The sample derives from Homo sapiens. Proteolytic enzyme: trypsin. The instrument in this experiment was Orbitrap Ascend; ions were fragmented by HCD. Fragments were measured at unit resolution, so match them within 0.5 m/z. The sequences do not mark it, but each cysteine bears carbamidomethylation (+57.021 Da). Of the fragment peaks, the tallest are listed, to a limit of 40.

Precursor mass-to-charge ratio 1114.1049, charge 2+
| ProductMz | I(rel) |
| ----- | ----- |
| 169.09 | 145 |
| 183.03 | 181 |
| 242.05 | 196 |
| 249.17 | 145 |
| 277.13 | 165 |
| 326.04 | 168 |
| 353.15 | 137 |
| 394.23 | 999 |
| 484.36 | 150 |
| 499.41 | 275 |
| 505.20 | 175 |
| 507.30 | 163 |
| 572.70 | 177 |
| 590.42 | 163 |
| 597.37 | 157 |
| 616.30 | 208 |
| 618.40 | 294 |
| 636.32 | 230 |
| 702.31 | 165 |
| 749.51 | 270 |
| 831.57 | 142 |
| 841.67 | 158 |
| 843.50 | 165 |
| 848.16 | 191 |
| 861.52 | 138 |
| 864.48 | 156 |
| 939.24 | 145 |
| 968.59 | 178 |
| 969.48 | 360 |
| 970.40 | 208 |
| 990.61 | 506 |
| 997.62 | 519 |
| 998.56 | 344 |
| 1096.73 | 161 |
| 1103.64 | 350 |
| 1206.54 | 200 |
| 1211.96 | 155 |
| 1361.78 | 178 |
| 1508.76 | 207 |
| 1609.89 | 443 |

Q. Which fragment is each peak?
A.
ion	m/z
y(4)	394.23
y(5)	507.30
y(6)	636.32
y(7)	749.51
y(10)	990.61
y(11)	1103.64
y(13)	1361.78
y(14)	1508.76
y(15)	1609.89
b(2)	277.13
b(4)	505.20
b(6)-17	702.31
a(2)	249.17
a(5)	590.42
b(5) or y(6)-18	618.40

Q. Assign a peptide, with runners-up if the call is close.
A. LYNNITFEELGALLEIPAAK(+8), high, 99%